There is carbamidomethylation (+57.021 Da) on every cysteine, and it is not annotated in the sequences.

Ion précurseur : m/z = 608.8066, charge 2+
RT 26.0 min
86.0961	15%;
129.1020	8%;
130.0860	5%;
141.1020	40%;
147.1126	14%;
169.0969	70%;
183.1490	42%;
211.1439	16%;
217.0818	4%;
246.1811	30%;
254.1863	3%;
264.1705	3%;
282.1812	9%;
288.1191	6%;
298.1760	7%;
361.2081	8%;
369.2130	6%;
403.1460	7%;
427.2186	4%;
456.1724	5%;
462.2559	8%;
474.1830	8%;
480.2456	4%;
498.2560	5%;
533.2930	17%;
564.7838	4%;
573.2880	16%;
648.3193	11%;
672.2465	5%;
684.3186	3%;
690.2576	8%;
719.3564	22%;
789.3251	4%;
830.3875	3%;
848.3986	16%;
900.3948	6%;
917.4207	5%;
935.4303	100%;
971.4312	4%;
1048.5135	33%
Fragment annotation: 147.1126 (y1); 246.1811 (y2); 361.2081 (y3); 462.2559 (y4); 533.2930 (y5); 648.3193 (y6); 719.3564 (y7); 848.3986 (y8); 935.4303 (y9); 1048.5135 (y10); 573.2880 (y11++); 169.0969 (b2); 282.1812 (b3); 369.2130 (b4); 498.2560 (b5); 684.3186 (b7); 971.4312 (b10); 129.1020 (y1-H2O); 130.0860 (y1-NH3); 830.3875 (y8-H2O); 917.4207 (y9-H2O); 264.1705 (b3-H2O); 480.2456 (b5-H2O); 141.1020 (a2); 254.1863 (a3); 183.1490 (int(PI-CO)); 211.1439 (int(PI)); 217.0818 (int(SE)); 288.1191 (int(SEA)); 298.1760 (int(PIS)); 403.1460 (int(SEAD)); 427.2186 (int(PISE)); 86.0961 (Imm-L/I)
Peptide call: APISEADATDVK
Posterior probability: 99%
Mods: none; Elemental formula: C51H85N13O21; Calculated monoisotopic mass: 1215.5983 Da; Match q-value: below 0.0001; Order not shown by the fragments: none

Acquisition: Origin (species): Prevotella intermedia ATCC 25611 = DSM 20706. Sample details: strain: ATCC 25611; medium: brain-heart infusion and tryptic soy broth with hemin, vitamin K and cysteine; time: 24 h growth. The protease here was trypsin. The mass spectrometer used for acquisition was Orbitrap Fusion Lumos.